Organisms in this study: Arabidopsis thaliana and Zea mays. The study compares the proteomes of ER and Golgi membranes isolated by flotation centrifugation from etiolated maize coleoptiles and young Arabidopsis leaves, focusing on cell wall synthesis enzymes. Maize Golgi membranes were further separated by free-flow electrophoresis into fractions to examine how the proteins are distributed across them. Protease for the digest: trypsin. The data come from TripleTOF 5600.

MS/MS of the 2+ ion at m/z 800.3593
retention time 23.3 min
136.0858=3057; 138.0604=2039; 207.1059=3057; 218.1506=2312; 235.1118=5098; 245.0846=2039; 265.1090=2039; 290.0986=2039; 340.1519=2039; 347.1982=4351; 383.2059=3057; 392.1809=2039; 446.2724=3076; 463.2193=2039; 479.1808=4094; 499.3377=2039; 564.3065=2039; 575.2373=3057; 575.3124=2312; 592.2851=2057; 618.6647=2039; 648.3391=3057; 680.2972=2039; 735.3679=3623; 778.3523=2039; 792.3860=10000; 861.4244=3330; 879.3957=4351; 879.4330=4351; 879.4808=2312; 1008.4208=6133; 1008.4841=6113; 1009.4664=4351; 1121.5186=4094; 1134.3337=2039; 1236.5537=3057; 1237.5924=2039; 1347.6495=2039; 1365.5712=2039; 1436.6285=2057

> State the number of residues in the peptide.
Number of residues: 15.

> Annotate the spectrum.
ion	m/z
a2	207.1059
y2	218.1506
b2	235.1118
int SSD	290.0986
y3	347.1982
y4	446.2724
b4	479.1808
b5	592.2851
y6	648.3391
y7	735.3679
y8	792.3860
y9-H2O	861.4244
y9	879.3957
y10	1008.4208
y11	1121.5186
y12	1236.5537
y13-H2O	1347.6495
y13	1365.5712
y14	1436.6285

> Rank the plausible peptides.
YAEDIESGSSDVEAK - almost certain

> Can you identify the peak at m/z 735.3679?
At m/z 735.3679: y7, corresponding to the last 7 residues (SSDVEAK), charge 1+.

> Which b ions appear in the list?
b2, b4 and b5.

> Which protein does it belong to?
Protein CASP (LOC103625954, A0A1D6GJK5, Zea mays), residues 589 to 603; number of other genes with the same peptide: 2.

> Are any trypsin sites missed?
None were missed.